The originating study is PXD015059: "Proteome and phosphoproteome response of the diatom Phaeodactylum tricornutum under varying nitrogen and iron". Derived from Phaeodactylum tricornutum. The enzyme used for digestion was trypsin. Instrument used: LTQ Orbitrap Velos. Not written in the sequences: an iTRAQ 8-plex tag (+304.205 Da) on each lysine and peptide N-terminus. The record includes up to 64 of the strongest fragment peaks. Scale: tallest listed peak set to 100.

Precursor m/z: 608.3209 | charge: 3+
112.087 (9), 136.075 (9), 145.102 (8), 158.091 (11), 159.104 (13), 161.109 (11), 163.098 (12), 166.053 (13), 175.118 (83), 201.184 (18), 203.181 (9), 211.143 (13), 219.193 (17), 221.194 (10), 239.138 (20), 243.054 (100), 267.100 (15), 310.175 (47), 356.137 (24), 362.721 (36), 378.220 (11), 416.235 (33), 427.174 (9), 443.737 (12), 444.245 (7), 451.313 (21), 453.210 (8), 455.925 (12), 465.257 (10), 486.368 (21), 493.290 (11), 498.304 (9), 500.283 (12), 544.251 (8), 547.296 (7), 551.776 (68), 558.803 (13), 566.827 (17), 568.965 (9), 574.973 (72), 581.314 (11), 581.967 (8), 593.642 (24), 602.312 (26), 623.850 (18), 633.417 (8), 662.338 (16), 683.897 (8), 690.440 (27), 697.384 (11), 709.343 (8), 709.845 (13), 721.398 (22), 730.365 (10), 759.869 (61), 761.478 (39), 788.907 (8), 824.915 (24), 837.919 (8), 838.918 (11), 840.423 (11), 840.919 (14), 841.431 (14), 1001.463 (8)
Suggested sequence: TSIDSERETPIDR - very strong
Modified residues: only the fixed ones | Elemental formula: C68[13C]7H127N22[15N]O29 | Backbone bonds with an ion: 7 of 12 | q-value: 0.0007 | Protein: PDZ domain-containing protein (PHATRDRAFT_39961, B7GA35) | Position in protein: 51-63
Interpreted peaks:
  175.118 y_1+
  551.776 y_9++
  602.312 parent-H2O+++
  824.915 b_12++
  721.398 b_4+
  662.338 b_9++
  709.845 y_12++ iso1
  500.283 y_4+
  443.737 y_7++
  493.290 b_2+
  158.091 y_1-NH3+
  730.365 y_6+
  112.087 immonium R-NH3
  709.343 y_12++
  547.296 b_7++